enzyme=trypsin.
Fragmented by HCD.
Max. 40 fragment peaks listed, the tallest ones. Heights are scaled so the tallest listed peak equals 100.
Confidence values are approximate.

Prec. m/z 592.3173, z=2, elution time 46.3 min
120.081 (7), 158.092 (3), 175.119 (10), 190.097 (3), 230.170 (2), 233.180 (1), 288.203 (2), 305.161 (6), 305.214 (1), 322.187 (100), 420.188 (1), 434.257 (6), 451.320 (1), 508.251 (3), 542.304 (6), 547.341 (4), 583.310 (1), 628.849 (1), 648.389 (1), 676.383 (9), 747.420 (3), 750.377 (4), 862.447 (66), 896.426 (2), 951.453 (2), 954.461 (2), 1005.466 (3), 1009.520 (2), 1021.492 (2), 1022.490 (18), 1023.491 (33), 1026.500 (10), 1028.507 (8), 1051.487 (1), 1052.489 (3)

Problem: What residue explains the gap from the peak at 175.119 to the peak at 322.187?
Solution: Here the gap is 147.068, a match for phenylalanine (F) with its residue mass of 147.068.

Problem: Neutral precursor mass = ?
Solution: That works out to 1182.620 Da: (m/z − 1.00728) × 2.

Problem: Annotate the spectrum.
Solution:
mz,ion
175.119,y1 +R
322.187,y2 +F
508.251,y4 +AD
750.377,y6 +LE
434.257,b1 +(+304.21)-E
547.341,b2 +L
676.383,b3 +E
747.420,b4 +A
862.447,b5 +D
1009.520,b6 +F
158.092,y1-NH3
305.161,y2-NH3
420.188,y3-NH3
648.389,a3
583.310,precursor-H2O++
120.081,imm(F)
305.214,tag ion

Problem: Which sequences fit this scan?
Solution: (+304.21)-ELEADFR (very high, 99%)

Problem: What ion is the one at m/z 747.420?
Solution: m/z 747.420: b4, the first 4 residues (ELEA), charge 1+.

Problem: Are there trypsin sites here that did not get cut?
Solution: No.